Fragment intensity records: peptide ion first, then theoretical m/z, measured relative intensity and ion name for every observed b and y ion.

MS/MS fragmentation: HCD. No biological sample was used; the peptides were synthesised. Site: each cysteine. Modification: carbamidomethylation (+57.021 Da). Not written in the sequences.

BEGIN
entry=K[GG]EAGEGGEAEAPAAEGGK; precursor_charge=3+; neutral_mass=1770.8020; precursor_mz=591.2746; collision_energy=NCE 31
No.|peak_mz|Rel. Int.|label
1|261.156|7|y3
2|315.166|39|y7++
3|343.659|2|b6++
4|350.685|9|y8++
5|372.188|5|b2
6|390.198|5|y4
7|436.691|11|b8++
8|443.225|7|b3
9|461.235|10|y5
10|472.209|7|b9++
11|500.246|2|b4
12|532.273|9|y6
13|536.731|6|b10++
14|572.249|3|b11++
15|629.325|100|y7
16|686.310|4|b6
17|700.362|36|y8
18|743.332|10|b7
19|829.405|22|y9
20|872.374|24|b8
21|900.442|12|y10
22|943.412|14|b9
23|1029.485|2|y11
24|1072.454|9|b10
25|1143.491|6|b11
END

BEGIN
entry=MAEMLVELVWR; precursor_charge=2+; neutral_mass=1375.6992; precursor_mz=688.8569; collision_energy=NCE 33
No.|peak_mz|Rel. Int.|label
1|175.119|16|y1
2|203.085|41|b2
3|332.127|77|b3
4|361.198|20|y2
5|460.267|17|y3
6|463.168|13|b4
7|573.351|29|y4
8|576.252|6|b5
9|675.320|3|b6
10|702.393|64|y5
11|801.462|100|y6
12|914.546|67|y7
13|1045.586|40|y8
14|1174.629|28|y9
15|1245.666|13|y10
END

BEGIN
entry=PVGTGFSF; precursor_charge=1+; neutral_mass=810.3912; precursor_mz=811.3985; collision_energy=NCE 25
No.|peak_mz|Rel. Int.|label
1|197.128|14|b2
2|253.118|11|y2
3|254.150|13|b3
4|355.198|42|b4
5|400.187|5|y3
6|412.219|26|b5
7|558.256|17|y5
8|559.287|100|b6
9|615.277|72|y6
10|646.320|53|b7
11|714.346|19|y7
END

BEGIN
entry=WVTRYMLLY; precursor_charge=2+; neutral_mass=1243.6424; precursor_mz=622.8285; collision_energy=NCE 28
No.|peak_mz|Rel. Int.|label
1|182.081|56|y1
2|286.155|7|b2
3|295.165|38|y2
4|408.249|2|y3
5|419.207|11|b6++
6|475.749|18|b7++
7|532.292|5|b8++
8|543.304|4|b4
9|706.367|4|b5
10|837.408|26|b6
11|858.454|2|y6
12|950.492|100|b7
13|959.502|31|y7
14|1058.570|6|y8
15|1063.576|50|b8
END

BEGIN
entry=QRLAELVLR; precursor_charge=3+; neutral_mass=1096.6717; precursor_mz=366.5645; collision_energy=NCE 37
No.|peak_mz|Rel. Int.|label
1|143.087|2|b2++
2|175.119|100|y1
3|194.139|1|y3++
4|199.629|2|b3++
5|285.167|43|b2
6|288.203|89|y2
7|387.271|86|y3
8|398.251|23|b3
9|469.288|31|b4
10|500.355|41|y4
11|598.331|55|b5
12|629.398|10|y5
13|700.435|3|y6
14|711.415|4|b6
15|813.519|2|y7
END